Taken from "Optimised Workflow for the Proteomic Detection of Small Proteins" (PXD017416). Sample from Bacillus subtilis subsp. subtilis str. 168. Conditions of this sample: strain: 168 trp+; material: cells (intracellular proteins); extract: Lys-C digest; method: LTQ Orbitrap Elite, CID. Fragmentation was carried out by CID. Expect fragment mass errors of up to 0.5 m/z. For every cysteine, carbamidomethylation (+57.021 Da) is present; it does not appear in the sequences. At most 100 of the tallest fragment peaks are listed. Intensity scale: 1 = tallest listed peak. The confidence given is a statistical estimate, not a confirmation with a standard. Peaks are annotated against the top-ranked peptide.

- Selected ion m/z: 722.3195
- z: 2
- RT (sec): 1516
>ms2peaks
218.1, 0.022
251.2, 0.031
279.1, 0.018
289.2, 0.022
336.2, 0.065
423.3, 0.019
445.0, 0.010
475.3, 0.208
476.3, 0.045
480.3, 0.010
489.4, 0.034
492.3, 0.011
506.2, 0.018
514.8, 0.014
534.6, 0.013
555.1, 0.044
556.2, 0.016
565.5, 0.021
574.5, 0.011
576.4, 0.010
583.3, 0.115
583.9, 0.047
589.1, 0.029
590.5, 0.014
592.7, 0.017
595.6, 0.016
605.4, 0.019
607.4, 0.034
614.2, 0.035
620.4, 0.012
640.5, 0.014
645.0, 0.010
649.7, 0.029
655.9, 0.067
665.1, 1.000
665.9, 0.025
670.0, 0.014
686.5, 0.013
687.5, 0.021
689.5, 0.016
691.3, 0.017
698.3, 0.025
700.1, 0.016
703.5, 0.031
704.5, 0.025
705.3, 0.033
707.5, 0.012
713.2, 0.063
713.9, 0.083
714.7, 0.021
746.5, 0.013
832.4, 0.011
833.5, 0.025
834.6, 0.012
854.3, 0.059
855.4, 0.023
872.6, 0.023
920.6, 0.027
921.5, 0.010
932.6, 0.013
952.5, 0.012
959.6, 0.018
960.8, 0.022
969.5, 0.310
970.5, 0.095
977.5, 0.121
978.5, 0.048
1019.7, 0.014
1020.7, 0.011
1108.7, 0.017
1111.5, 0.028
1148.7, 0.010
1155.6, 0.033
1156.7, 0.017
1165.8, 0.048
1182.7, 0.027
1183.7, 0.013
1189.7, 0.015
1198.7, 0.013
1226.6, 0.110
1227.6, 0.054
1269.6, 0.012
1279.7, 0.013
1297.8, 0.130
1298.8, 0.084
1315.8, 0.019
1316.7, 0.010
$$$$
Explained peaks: y2 at 218.1 | a2 at 251.2 | y3 at 289.2 | b3 at 336.2 | y4 at 475.3 | y4 M+1 at 476.3 | y9(2+) at 489.4 | y10(2+) at 555.1 | y11(2+) or a6 at 583.3 | y12(2+) at 665.1 | b7 at 698.3 | y7 at 833.5 | y7 M+1 at 834.6 | b8 at 854.3 | b8 M+1 at 855.4 | y8 at 920.6 | y8 M+1 at 921.5 | b9 at 969.5 | b9 M+1 at 970.5 | y9 at 977.5 | y9 M+1 at 978.5 | b10 at 1155.6 | b10 M+1 at 1156.7 | y11 at 1165.8 | b11 at 1226.6 | b11 M+1 at 1227.6 | b12 at 1297.8 | b12 M+1 at 1298.8
Potential peptides:
1. DYGMGSSRDWAAK - 99%
PTMs: none | Mass error: -0.3 ppm | Share of listed intensity explained: 70% | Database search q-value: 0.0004 | Organism: Bacillus subtilis